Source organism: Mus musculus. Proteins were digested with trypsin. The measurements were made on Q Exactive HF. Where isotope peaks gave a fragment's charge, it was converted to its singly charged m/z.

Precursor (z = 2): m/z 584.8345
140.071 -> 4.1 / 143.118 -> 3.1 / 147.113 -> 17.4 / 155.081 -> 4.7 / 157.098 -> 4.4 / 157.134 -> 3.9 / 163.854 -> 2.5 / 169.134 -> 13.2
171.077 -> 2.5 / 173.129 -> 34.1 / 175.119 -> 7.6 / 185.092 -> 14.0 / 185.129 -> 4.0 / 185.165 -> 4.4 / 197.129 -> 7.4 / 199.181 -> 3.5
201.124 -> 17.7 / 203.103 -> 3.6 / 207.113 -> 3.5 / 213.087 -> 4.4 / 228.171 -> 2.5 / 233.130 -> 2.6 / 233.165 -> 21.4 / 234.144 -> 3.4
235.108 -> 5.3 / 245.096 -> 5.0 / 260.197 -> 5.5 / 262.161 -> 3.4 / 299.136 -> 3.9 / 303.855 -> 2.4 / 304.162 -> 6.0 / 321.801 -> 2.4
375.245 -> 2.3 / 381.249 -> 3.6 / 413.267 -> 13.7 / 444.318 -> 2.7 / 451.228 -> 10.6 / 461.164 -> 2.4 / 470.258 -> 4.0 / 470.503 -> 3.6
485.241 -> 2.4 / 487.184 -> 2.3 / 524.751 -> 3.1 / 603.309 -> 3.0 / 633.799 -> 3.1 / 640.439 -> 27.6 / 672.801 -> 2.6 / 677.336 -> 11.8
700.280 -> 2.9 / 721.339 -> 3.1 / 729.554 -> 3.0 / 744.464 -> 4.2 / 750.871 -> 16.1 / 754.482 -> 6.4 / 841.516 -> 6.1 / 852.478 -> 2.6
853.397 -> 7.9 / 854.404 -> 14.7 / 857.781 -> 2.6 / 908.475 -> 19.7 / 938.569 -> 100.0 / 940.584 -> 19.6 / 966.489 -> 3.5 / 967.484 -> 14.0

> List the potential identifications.
ETPSNPVAILK
Estimated confidence: secure

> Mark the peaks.
y1	147.113
y2	260.197
y4	444.318
y6	640.439
y7	754.482
y8	841.516
y9	938.569
b2-H2O	213.087
a2	203.103
internal-PSN	299.136
internal-PVAI	381.249